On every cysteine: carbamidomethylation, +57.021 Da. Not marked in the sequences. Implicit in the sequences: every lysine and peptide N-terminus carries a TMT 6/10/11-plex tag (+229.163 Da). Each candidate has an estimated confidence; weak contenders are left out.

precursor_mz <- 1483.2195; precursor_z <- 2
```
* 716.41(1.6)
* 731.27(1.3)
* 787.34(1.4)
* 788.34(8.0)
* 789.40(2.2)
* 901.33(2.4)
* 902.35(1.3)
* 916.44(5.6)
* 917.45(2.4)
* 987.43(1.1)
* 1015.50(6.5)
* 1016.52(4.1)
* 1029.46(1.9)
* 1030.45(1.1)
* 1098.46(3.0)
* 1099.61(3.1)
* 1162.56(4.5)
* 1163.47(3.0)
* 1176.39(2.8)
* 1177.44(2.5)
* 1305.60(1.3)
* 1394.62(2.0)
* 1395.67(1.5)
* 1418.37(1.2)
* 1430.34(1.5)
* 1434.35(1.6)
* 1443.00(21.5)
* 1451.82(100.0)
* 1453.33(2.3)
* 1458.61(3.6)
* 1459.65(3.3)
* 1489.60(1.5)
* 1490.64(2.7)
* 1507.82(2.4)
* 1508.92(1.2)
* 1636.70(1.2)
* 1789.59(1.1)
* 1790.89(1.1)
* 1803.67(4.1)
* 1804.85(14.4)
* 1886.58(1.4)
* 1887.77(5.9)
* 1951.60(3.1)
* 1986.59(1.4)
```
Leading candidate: ITGTNAEVM[Oxidation]PAQW[Oxidation]EFQIGPCEGIR
Probability correct: 90%
Could also be: nothing close
Matched intensity: 28% | Backbone bonds with an ion: 10 of 23 | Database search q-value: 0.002 | Protein: Glutamine synthetase (Glul, P15105) | Species: Mus musculus | Order not shown by the fragments: I1-E7, P10-Q12, P19-R24
Fragment matches:
  731.27 y6
  788.34 y7
  789.40 y7+i
  901.33 y8
  902.35 y8+i
  916.44 b7
  917.45 b7+i
  1015.50 b8
  1016.52 b8+i
  1029.46 y9
  1030.45 y9+i
  1162.56 b9
  1163.47 b9+i
  1176.39 y10
  1177.44 y10+i
  1305.60 y11
  1458.61 b12
  1459.65 b12+i
  1490.64 y12-NH3
  1507.82 y12
  1508.92 y12+i
  1803.67 y15

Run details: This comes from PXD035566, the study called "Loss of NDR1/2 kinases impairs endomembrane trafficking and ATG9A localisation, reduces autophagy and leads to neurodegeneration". Species: Mus musculus. The peptides come from proteins digested with trypsin. The fragmentation method was CID, and the measurements were made on Orbitrap Eclipse. Fragment masses are of low resolution, good to about 0.5 m/z.